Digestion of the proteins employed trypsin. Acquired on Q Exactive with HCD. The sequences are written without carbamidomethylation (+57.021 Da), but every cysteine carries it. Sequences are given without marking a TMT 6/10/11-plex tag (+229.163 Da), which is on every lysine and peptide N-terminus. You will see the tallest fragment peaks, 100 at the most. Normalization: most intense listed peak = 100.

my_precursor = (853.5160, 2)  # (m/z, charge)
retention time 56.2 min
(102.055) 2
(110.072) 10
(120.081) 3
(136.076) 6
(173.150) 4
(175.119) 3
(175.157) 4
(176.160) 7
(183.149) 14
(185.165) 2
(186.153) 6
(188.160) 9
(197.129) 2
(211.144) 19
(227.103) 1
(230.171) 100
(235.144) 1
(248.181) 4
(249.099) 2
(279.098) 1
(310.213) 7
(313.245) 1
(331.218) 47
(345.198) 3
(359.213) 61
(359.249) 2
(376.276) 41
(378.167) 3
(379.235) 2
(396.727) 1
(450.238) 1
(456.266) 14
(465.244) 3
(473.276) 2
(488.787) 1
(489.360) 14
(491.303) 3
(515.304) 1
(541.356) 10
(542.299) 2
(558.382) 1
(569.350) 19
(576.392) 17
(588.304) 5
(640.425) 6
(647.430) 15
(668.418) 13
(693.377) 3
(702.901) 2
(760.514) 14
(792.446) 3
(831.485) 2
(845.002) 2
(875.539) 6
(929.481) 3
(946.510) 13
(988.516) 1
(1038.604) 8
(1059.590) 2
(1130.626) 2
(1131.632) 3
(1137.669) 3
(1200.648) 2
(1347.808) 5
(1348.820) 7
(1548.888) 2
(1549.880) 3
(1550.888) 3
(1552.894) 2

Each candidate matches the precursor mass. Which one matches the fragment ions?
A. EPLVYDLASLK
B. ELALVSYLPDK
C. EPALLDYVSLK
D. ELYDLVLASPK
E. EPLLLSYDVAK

(A)
Matched fragment ions of the b and y series: 17 for A, 4 for B, 7 for C, 3 for D and 6 for E.

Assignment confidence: 99%
Annotation:
ion	m/z
y1+	376.276
y2+	489.360
y3+	576.392
y4+	647.430
y5+	760.514
y6+	875.539
y7+	1038.604
y8+	1137.669
y10+	1347.808
b1+	359.213
b2+	456.266
b3+	569.350
b4+	668.418
b5+	831.485
b6+	946.510
b7+	1059.590
b8+	1130.626
y1-NH3+	359.249
y3-H2O+	558.382
a1+	331.218
a3+	541.356
a4+	640.425
precursor-NH3++	845.002
PL-CO internal	183.149
PL internal	211.144
YD internal	279.098
PLV internal	310.213
VYD internal	378.167
PLVY internal	473.276
PLVYD internal	588.304
imm(E)	102.055
imm(Y)	136.076
tag ion	230.171
b8+ isotope	1131.632
y10+ isotope	1348.820